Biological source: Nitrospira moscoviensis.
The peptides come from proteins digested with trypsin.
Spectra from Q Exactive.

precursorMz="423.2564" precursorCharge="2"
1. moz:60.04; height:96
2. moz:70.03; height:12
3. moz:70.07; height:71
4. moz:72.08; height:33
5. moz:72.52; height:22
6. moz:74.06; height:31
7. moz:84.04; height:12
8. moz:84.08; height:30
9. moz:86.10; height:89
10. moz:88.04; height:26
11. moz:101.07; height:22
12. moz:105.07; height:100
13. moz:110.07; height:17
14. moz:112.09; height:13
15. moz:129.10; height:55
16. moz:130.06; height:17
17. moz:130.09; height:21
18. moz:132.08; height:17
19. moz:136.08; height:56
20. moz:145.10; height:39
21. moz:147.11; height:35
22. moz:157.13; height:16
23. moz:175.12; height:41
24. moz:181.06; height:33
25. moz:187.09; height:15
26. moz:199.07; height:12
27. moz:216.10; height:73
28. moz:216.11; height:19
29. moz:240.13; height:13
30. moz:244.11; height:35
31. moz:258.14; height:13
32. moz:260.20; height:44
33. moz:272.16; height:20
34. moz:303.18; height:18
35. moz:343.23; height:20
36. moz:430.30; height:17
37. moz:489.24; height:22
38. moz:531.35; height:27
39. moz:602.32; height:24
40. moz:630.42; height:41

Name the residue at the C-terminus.
Lysine, K.

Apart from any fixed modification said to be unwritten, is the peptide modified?
Nope.

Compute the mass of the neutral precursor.
Result 844.498 Da; calc: (m/z − 1.00728) × 2.

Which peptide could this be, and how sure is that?
  SQVTGILK, probability 0.99

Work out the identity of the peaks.
60.04 a1, 72.08 immonium V, 74.06 immonium T, 84.04 immonium Q-NH3, 84.08 immonium K-NH3, 86.10 immonium L/I, 101.07 immonium Q, 129.10 y1-H2O, 130.09 y1-NH3, 147.11 y1, 199.07 b2-NH3, 216.10 b2, 240.13 int VTG-H2O, 258.14 int VTG, 260.20 y2, 430.30 y4, 531.35 y5, 630.42 y6